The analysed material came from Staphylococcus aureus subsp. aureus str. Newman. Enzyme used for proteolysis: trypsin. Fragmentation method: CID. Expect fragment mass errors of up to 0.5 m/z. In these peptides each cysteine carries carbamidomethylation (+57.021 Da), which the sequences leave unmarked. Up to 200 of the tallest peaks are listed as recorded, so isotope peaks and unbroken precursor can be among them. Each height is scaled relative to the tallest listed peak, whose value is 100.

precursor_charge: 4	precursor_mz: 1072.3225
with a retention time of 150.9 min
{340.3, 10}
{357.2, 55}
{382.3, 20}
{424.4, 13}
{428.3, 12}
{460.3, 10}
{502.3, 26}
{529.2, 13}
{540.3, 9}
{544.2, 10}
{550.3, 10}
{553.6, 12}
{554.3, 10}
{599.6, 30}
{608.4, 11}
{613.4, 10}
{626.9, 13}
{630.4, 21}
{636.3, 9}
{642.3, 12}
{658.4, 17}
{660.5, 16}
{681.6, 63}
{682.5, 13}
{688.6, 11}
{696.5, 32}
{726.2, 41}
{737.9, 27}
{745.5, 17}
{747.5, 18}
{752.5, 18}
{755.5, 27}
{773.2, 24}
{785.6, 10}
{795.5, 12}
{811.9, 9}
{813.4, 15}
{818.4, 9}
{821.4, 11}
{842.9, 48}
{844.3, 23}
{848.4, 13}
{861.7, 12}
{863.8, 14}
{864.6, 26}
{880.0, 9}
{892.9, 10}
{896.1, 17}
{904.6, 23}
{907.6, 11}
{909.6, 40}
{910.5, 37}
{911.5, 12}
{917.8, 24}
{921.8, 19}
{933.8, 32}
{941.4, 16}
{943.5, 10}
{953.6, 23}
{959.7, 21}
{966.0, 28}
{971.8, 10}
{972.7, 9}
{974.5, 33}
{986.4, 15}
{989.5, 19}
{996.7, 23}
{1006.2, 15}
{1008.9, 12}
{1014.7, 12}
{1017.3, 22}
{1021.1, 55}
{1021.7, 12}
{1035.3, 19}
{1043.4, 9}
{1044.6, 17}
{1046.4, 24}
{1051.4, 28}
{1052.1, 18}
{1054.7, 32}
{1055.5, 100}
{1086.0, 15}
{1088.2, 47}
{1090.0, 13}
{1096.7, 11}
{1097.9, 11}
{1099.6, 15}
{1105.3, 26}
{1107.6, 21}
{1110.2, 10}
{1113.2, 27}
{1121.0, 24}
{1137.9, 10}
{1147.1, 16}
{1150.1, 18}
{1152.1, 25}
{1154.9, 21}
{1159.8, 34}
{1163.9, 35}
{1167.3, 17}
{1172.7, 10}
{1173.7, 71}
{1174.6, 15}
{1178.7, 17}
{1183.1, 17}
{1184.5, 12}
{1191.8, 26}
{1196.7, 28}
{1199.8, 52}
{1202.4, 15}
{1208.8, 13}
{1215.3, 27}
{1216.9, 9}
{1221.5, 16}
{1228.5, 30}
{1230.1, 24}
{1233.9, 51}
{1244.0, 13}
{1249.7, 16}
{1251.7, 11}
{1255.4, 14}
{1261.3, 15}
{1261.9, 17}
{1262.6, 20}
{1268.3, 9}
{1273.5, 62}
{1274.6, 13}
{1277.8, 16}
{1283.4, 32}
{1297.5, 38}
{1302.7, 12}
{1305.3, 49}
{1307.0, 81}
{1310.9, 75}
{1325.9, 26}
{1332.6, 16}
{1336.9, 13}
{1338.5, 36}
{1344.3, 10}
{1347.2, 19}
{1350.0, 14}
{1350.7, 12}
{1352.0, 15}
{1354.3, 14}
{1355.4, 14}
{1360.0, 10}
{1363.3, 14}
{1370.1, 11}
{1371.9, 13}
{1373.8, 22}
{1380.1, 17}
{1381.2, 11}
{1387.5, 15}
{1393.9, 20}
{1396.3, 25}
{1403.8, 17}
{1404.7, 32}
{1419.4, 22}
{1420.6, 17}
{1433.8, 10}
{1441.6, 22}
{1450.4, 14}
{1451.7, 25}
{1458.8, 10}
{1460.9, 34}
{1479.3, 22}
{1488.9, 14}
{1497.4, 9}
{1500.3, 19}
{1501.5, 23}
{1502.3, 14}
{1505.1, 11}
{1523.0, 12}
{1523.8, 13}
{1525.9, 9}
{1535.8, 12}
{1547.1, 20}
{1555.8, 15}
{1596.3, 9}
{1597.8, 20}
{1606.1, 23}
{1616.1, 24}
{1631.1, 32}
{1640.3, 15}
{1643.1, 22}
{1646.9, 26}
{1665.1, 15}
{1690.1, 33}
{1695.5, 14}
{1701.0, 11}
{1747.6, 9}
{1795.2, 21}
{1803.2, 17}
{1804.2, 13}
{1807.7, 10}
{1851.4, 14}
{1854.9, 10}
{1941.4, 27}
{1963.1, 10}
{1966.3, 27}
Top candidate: EFQALYDAQQSGLDIQDQFKPIGTLLSALSVDINPIPIK
P(correct): 0.90
PTMs: none | Elemental formula: C195H309N47O61 | Error: +2.0 ppm | Matched intensity: 12% | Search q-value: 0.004 | Organism: Staphylococcus aureus
Assigned peaks: 357.2 (y_3), 681.6 (y_6), 682.5 (y_6 iso1), 752.5 (b_6), 909.6 (y_8), 1099.6 (b_19++), 1163.9 (b_20++), 1208.8 (y_11), 1297.5 (b_23++), 1338.5 (b_12), 1404.7 (b_25++), 1451.7 (b_13), 1460.9 (b_26++), 1547.1 (y_29++), 1631.1 (b_30-H2O++), 1807.7 (b_16)